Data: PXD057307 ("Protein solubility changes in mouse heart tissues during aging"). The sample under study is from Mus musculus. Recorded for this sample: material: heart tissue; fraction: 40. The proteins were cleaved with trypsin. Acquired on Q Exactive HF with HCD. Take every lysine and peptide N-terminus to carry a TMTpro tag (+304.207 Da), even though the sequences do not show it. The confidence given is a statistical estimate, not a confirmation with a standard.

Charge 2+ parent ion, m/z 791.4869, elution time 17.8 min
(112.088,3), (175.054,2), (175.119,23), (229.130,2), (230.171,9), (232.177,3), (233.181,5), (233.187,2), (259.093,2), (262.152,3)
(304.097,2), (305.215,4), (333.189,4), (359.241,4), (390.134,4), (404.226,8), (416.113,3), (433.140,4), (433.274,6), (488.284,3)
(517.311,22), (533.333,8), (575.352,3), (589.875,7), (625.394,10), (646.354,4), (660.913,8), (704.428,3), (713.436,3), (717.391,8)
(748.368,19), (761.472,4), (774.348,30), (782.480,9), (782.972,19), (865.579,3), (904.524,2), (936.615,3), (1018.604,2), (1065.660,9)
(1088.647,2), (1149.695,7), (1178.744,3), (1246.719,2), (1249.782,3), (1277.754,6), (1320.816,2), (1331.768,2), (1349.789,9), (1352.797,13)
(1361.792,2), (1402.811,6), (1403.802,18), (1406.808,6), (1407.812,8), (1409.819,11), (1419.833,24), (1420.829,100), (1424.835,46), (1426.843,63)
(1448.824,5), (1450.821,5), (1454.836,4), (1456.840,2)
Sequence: QKAEIAASR, very high, 99%
Modifications: only the fixed ones | Formula: C56[13C]14H122N16[15N]4O20 | Explained intensity: 29% | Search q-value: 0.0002
Fragment assignments:
m/z 175.119: y1
m/z 262.152: y2
m/z 333.189: y3
m/z 404.226: y4
m/z 517.311: y5
m/z 646.354: y6
m/z 717.391: y7
m/z 1149.695: y8
m/z 575.352: y8++
m/z 433.274: b1
m/z 865.579: b2
m/z 936.615: b3
m/z 1065.660: b4
m/z 533.333: b4++
m/z 1178.744: b5
m/z 589.875: b5++
m/z 1249.782: b6
m/z 625.394: b6++
m/z 1320.816: b7
m/z 660.913: b7++
m/z 704.428: b8++
m/z 782.480: precursor-H2O++
m/z 782.972: precursor-NH3++
m/z 112.088: imm(R-NH3)
m/z 305.215: cleaved tag